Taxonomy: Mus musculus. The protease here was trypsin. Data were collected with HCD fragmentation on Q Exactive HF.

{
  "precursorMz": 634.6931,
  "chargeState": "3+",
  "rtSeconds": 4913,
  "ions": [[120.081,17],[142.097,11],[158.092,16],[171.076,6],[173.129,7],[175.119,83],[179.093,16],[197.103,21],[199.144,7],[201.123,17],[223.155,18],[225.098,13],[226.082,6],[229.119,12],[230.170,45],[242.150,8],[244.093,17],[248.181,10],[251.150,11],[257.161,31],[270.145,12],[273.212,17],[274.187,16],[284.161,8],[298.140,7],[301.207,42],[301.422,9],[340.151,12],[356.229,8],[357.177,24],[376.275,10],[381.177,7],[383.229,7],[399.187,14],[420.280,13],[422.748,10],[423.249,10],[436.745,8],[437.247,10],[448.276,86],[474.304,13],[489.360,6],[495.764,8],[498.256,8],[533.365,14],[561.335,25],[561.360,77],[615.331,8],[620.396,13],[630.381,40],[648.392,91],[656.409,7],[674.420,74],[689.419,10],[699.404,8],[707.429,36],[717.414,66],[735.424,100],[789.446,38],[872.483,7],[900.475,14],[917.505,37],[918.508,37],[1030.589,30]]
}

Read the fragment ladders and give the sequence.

The precursor has m/z 634.6931 and charge 3+, which gives a neutral mass of 1901.057 Da.

y ions, from the C-terminus, starting at water plus a proton (19.018):
y1 175.119: +156.101 = R
y2 274.187: +99.068 = V
y4 474.304: +200.117 = a gap consistent with L/I + S, or T + V
y5 561.335: +87.031 = S
y6 674.420: +113.085 = L/I
y7 789.446: +115.026 = D
y8 917.505: +128.059 = Q
y9 1030.589: +113.084 = L/I
Remaining mass between the last y ion and MH+: 871.48 = a gap, left open

b ladder as read from the N-terminus, with a proton (1.007) as the base:
b1 301.207: +300.200 = A with the terminal +229.16
b2 448.276: +147.069 = F
b3 561.360: +113.084 = L/I
b4 648.392: +87.032 = S
b5 735.424: +87.032 = S
b6 872.483: +137.059 = H

Partial sequence: [+229.1629]-AFLSSHLQDLS[200.117]VR. Each L may be isoleucine.

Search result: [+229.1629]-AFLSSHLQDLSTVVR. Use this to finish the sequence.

TV accounts for the 200.117 gap (calc. 200.116).
Peptide mass: 1901.057 Da (calculated).

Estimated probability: 0.99
Labelled peaks:
y1	175.119
y2	274.187
y4	474.304
y5	561.335
y6	674.420
y7	789.446
y8	917.505
y9	1030.589
b1	301.207
b2	448.276
b3	561.360
b4	648.392
b5	735.424
b6	872.483
b6 2+	436.745
y1-NH3	158.092
y2-NH3	257.161
y3-NH3	356.229
y6-H2O	656.409
y8-NH3	900.475
b4-H2O	630.381
b5-H2O	717.414
a1	273.212
a2	420.280
a3	533.365
a4	620.396
a5	707.429
internal LS-CO	173.129
internal SH-CO	197.103
internal VV	199.144
internal LS	201.123
internal HL-CO	223.155
internal SH	225.098
internal DL	229.119
internal LQ	242.150
internal QD	244.093
internal HL	251.150
internal LQD	357.177
F immonium	120.081
whole tag	230.170
y8 isotope	918.508